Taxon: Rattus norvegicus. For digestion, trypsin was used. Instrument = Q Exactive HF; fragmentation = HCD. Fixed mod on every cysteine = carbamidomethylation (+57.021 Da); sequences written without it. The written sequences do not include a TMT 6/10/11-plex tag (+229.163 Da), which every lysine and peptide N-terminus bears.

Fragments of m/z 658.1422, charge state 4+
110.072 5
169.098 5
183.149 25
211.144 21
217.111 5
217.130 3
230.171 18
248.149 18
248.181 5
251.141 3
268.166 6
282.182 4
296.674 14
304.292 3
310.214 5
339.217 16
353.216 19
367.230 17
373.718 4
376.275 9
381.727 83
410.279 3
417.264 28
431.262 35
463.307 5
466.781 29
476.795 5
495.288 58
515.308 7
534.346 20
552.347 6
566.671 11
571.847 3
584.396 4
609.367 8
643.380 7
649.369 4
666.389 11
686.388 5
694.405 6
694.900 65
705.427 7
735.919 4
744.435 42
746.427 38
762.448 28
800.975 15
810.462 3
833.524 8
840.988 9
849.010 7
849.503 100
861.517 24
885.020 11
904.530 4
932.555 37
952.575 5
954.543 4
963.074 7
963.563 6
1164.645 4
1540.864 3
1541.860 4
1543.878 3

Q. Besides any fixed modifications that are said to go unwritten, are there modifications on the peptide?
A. No modification to report.

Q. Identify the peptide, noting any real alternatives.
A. HQPLGVAPLVGNNKPDASK
Reliability: 99%
Other contenders: none close

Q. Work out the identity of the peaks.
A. imm. H at 110.072, AP internal at 169.098, PL-CO internal at 183.149, PL internal at 211.144, tag ion at 230.171, b2++ at 248.149, PLG internal at 268.166, APL internal at 282.182, b3++ at 296.674, PLV internal at 310.214, b4++ at 353.216, b1 at 367.230, y5++ at 373.718, y1 at 376.275, b5++ at 381.727, b6++ at 431.262, y2 at 463.307, b7++ at 466.781, b2 at 495.288, b8++ at 515.308, y3 at 534.346, y6++ at 552.347, y12+++ at 566.671, b9++ at 571.847, y7++ at 609.367, y4 at 649.369, y8++ at 666.389, y9-NH3++ at 686.388, y9++ at 694.900, b4 at 705.427, y10-NH3++ at 735.919, y10++ at 744.435, y5 at 746.427, b5 at 762.448, y11++ at 800.975, a6 at 833.524, y12-NH3++ at 840.988, y12++ at 849.503, b6 at 861.517, y13++ at 885.020, b7 at 932.555, y15++ at 963.074

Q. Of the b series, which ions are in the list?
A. b1, b2, b3, b4, b5, b6, b7, b8 and b9.

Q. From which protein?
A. MIA SH3 domain ER export factor 3 (Mia3, A0ABK0LMS4), residues 561 to 579 (not unique: other genes encoding it, 1).